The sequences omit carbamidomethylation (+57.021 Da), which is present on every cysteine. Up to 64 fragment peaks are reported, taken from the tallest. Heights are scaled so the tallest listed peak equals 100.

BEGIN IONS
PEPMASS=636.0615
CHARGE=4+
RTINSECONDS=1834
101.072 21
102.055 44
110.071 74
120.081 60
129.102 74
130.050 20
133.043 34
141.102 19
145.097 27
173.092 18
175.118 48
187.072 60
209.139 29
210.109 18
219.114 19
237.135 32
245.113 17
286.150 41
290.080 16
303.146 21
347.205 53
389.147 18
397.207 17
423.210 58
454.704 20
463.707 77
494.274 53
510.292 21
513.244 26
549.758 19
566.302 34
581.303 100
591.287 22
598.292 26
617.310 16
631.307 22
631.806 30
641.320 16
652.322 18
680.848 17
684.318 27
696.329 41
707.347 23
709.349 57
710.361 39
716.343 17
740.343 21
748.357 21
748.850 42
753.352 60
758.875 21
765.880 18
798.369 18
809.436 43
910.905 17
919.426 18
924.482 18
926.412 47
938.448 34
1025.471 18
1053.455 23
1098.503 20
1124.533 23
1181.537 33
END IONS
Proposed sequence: ERHPGSFDVVHVKDANGN[Deamidated]SFATR (confidence 0.98)
Mods: deamidation on N18
Molecular formula: C109H165N35O36
Monoisotopic mass: 2540.2156 Da
Error: +0.5 ppm
Explained intensity: 63%
Bonds covered: 15 of 22
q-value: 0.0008
Precursor neutral mass: 2540.217 Da
Residues the ladder does not order: E1-R2, P4-D8, A15-N16, A21-T22
Identified fragments:
102.055: a1
110.071: Imm-H
120.081: Imm-F
145.097: AT-CO internal
173.092: AT internal
175.118: y1
187.072: DA internal
209.139: VH-CO internal
219.114: FA internal
237.135: VH internal
286.150: b2
347.205: y3
423.210: b3
454.704: b8-H2O++
463.707: b8++
494.274: y4
513.244: b9++
581.303: y5
591.287: y11++
631.307: b11++
631.806: p-NH3++++
680.848: b12++
696.329: y6
709.349: y13++
753.352: y7
758.875: y14++
926.412: b8
938.448: y9
1025.471: b9
1053.455: y10
1124.533: b10
1181.537: y11

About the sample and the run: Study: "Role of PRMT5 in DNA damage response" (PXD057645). Species: Homo sapiens. Recorded for this sample: treatment: untreated. Protease used: trypsin. Measured on Orbitrap Exploris 240 (HCD).